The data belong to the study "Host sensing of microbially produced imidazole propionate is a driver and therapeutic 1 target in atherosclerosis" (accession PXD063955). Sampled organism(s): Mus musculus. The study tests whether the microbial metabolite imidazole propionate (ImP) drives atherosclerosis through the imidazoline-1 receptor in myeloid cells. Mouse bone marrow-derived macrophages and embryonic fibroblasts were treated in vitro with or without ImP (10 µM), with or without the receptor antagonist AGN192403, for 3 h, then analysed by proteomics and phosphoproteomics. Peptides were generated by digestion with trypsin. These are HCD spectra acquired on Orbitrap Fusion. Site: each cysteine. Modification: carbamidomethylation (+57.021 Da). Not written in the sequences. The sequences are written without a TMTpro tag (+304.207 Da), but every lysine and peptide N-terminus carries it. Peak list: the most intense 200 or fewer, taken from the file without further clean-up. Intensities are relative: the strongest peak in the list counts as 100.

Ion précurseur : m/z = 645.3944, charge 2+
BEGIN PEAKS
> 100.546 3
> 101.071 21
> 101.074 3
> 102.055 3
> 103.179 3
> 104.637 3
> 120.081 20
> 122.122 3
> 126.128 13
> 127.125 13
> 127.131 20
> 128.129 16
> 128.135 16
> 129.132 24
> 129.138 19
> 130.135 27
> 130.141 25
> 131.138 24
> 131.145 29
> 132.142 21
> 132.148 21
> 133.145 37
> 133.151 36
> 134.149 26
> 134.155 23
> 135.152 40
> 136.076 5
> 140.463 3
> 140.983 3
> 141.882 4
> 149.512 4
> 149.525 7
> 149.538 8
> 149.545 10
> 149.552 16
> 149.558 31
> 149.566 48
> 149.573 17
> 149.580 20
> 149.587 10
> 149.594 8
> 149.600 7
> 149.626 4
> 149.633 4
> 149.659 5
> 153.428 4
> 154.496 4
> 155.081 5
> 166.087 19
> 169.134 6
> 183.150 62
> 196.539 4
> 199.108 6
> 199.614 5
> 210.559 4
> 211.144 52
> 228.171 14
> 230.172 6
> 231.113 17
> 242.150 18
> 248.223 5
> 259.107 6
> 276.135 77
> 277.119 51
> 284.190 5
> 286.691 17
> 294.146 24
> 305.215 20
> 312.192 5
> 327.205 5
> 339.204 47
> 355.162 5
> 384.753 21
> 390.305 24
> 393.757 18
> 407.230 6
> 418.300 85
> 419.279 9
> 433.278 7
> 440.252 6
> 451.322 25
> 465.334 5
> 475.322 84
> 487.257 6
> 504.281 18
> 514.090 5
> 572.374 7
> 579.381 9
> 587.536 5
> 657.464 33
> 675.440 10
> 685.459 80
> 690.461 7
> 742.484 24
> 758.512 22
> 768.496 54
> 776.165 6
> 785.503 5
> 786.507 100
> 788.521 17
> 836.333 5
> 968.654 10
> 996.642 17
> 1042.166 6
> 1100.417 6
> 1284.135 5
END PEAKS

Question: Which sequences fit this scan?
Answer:
1. IGPITPLQF - very strong

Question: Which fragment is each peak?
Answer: 101.071 [immonium Q], 120.081 [immonium F], 126.128 [tag reporter], 127.125 [tag reporter], 127.131 [tag reporter], 128.129 [tag reporter], 128.135 [tag reporter], 129.132 [tag reporter], 129.138 [tag reporter], 130.135 [tag reporter], 130.141 [tag reporter], 131.138 [tag reporter], 131.145 [tag reporter], 132.142 [tag reporter], 132.148 [tag reporter], 133.145 [tag reporter], 133.151 [tag reporter], 134.149 [tag reporter], 134.155 [tag reporter], 135.152 [tag reporter], 166.087 [y1], 276.135 [y2-18], 277.119 [y2-17], 294.146 [y2], 305.215 [intact tag], 312.192 [int(PIT)], 339.204 [int(PLQ)], 390.305 [a1], 407.230 [y3], 418.300 [b1], 440.252 [int(TPLQ)], 475.322 [b2], 487.257 [y4-17], 504.281 [y4], 572.374 [b3], 657.464 [a4], 685.459 [b4], 758.512 [a5], 768.496 [b5-18], 786.507 [b5], 968.654 [a7], 996.642 [b7]

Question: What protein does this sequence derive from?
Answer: Bleomycin hydrolase (Blmh, Q8R016), residues 245 to 253.

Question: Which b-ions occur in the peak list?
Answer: b1, b2, b3, b4, b5 and b7.